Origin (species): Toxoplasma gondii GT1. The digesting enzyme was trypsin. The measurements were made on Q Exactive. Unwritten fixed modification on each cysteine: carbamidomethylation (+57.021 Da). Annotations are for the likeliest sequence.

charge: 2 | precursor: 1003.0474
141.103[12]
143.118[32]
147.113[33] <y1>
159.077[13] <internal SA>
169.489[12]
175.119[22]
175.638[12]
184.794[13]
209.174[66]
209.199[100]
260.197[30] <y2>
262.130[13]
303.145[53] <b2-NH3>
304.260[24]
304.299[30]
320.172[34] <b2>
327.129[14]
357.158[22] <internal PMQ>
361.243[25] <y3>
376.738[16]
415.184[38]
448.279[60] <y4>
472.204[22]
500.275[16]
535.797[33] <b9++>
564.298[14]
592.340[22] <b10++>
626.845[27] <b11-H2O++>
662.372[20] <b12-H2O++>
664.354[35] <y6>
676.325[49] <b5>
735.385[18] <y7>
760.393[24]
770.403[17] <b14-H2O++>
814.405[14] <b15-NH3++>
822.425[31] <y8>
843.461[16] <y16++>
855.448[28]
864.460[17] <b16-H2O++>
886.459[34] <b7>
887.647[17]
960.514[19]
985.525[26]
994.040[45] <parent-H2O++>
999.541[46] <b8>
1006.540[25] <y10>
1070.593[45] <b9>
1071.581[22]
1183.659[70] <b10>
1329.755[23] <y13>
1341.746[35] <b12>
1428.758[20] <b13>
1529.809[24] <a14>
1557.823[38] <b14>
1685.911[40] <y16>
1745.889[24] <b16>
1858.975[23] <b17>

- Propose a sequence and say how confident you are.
  YRPMQPILALSASESTIK
Conf.: very high